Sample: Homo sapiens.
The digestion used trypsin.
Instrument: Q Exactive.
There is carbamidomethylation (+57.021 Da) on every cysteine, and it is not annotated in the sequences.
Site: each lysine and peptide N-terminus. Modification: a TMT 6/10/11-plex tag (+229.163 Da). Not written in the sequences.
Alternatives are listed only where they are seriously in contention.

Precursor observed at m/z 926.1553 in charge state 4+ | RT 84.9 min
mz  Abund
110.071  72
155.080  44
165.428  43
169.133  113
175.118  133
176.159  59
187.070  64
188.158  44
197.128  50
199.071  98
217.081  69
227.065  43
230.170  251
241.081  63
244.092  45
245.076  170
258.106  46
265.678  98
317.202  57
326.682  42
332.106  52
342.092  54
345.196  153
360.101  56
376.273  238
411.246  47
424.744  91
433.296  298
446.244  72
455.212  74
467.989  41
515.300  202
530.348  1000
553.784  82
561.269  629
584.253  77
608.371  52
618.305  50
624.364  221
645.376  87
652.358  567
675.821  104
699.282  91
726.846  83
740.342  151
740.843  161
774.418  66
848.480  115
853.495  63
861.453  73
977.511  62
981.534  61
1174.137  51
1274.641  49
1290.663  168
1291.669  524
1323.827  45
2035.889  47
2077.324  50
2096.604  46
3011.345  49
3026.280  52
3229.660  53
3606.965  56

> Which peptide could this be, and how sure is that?
DLGHPVEEEDELESGDQEDEDDESEDPGK - near certain

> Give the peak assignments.
  376.273 y1
  433.296 y2
  530.348 y3
  265.678 y3++
  645.376 y4
  774.418 y5
  861.453 y6
  345.196 b1
  515.300 b3
  652.358 b4
  326.682 b4++
  848.480 b6
  424.744 b6++
  977.511 b7
  553.784 b8++
  618.305 b9++
  675.821 b10++
  740.342 b11++
  317.202 a1
  624.364 a4
  155.080 int. PG
  169.133 int. PV-CO
  197.128 int. PV
  199.071 int. ES-H2O
  217.081 int. ES
  227.065 int. ED-H2O
  244.092 int. DQ
  245.076 int. ED
  258.106 int. QE
  332.106 int. DES
  342.092 int. DED-H2O
  360.101 int. DED
  455.212 int. PVEE
  584.253 int. PVEEE
  699.282 int. PVEEED
  110.071 immonium H
  230.170 whole tag
  740.843 b11++ isotope

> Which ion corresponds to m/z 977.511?
The annotation at m/z 977.511 is b7, which stands for the first 7 residues (DLGHPVE), charge 1+.

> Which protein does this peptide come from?
General vesicular transport factor p115 (USO1, O60763), residues 929 to 957.

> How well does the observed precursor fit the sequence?
That is an error of +0.2 ppm, since the calculated m/z is 926.1551.

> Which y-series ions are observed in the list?
y1, y2, y3, y4, y5 and y6.